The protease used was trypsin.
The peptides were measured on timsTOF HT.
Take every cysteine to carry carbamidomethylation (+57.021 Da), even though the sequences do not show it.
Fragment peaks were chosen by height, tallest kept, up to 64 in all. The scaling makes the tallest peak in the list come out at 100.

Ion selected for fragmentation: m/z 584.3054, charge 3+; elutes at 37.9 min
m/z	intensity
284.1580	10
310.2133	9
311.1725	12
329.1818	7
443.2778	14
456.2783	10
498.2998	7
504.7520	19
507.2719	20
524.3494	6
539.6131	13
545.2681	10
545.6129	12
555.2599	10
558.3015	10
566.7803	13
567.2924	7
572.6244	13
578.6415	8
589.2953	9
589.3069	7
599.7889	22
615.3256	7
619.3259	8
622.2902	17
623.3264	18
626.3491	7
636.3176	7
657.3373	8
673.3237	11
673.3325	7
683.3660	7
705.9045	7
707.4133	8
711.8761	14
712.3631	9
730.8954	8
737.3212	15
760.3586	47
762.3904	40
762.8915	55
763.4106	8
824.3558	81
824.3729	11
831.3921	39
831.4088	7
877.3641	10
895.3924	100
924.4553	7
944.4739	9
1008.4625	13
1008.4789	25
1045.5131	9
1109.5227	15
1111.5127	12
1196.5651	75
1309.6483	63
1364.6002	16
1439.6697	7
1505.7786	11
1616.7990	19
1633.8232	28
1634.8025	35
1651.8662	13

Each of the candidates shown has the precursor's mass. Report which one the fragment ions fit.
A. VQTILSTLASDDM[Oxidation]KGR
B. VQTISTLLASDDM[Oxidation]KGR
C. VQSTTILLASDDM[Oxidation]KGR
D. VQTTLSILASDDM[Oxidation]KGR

VQTILSTLASDDM[Oxidation]KGR, listed as A.

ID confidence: almost certain
Explained peaks: 311.1725 [b3-H2O] | 329.1818 [b3] | 456.2783 [QTIL internal] | 504.7520 [y9(2+)] | 507.2719 [y4] | 555.2599 [y10(2+)] | 558.3015 [y5-CH4SO] | 622.2902 [y5] | 673.3237 [y6-CH4SO] | 711.8761 [y13(2+)] | 737.3212 [y6] | 760.3586 [y7-CH4SO] | 762.3904 [y14(2+)] | 762.8915 [y14(2+) isotope] | 824.3558 [y7] | 831.3921 [y8-CH4SO] | 895.3924 [y8] | 944.4739 [y9-CH4SO] | 1008.4789 [y9] | 1109.5227 [y10] | 1196.5651 [y11] | 1309.6483 [y12] | 1505.7786 [y14-H2O] | 1633.8232 [y15-H2O] | 1634.8025 [y15-NH3]